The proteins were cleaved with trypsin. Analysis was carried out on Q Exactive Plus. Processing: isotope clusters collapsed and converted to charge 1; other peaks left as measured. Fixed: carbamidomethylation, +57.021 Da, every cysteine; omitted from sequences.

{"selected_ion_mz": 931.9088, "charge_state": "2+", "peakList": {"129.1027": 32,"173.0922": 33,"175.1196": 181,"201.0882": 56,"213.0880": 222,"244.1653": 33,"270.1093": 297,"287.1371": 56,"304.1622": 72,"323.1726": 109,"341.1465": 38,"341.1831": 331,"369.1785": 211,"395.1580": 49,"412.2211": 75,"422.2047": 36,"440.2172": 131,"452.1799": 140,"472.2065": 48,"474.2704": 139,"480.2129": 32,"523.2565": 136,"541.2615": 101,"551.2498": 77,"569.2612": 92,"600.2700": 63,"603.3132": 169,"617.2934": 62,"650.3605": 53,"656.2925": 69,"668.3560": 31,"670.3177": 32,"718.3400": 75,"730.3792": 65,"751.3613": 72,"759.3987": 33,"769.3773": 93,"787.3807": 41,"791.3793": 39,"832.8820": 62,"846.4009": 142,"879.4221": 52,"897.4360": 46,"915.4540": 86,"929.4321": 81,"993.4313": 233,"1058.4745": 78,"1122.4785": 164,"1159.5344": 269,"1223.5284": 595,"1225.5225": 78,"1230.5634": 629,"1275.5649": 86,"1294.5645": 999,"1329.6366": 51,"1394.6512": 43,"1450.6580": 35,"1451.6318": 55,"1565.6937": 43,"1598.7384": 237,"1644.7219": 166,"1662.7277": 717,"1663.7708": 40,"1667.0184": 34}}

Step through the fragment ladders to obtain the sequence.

The precursor, m/z 931.9088 with charge state 2+, has neutral mass 1861.803 Da.

y-ion ladder, read starting at the C-terminus, from H2O plus a proton (19.018):
y1 175.1196: +156.1018 = R
y2 304.1622: +129.0426 = E
y4 474.2704: +170.1082 = possibly A + V, or G + L/I (order not shown)
y5 603.3132: +129.0428 = E
y6 718.3400: +115.0268 = D
y7 846.4009: +128.0609 = Q
y8 993.4313: +147.0304 = M(+15.99)
y9 1122.4785: +129.0472 = E
y10 1223.5284: +101.0499 = T
y11 1294.5645: +71.0361 = A
y? 1450.6580: +156.0935 = possibly R, or G + V (order not shown)
y? 1565.6937: +115.0357 = D
y? 1662.7277: +97.0340 = P
Intact peptide (MH+) less the final y ion: 200.08 = possibly A + E (order not shown)

The b ladder begins at 1.007 (a proton) and is read from the N-terminus:
b2 201.0882: +200.0809 = possibly A + E (order not shown)
b? 569.2612: +368.1730 = an unread stretch

These steps get as far as <gap 200.0809>PD<gap 156.0935>ATEM[Oxidation]QDE<gap 170.1082>ER, leaving the gaps open.

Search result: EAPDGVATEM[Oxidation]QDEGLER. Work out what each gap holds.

EA accounts for the 200.0809 gap (calc. 200.080).
GV accounts for the 156.0935 gap (calc. 156.090).
GL accounts for the 170.1082 gap (calc. 170.106).
Peptide mass: 1861.800 Da (calculated).

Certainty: 0.99
Ion assignments: 175.1196 y1; 304.1622 y2; 474.2704 y4; 603.3132 y5; 718.3400 y6; 846.4009 y7; 993.4313 y8; 1122.4785 y9; 1223.5284 y10; 1294.5645 y11; 1450.6580 y13; 1565.6937 y14; 1662.7277 y15; 201.0882 b2; 569.2612 b6; 287.1371 y2-NH3; 929.4321 y8-CH4SO; 1058.4745 y9-CH4SO; 1159.5344 y10-CH4SO; 1230.5634 y11-CH4SO; 1329.6366 y12-CH4SO; 1598.7384 y15-CH4SO; 1644.7219 y15-H2O; 395.1580 b4-H2O; 452.1799 b5-H2O; 551.2498 b6-H2O; 173.0922 a2; 541.2615 a6; 213.0880 internal PD; 270.1093 internal PDG; 341.1465 internal APDG; 369.1785 internal PDGV; 440.2172 internal PDGVA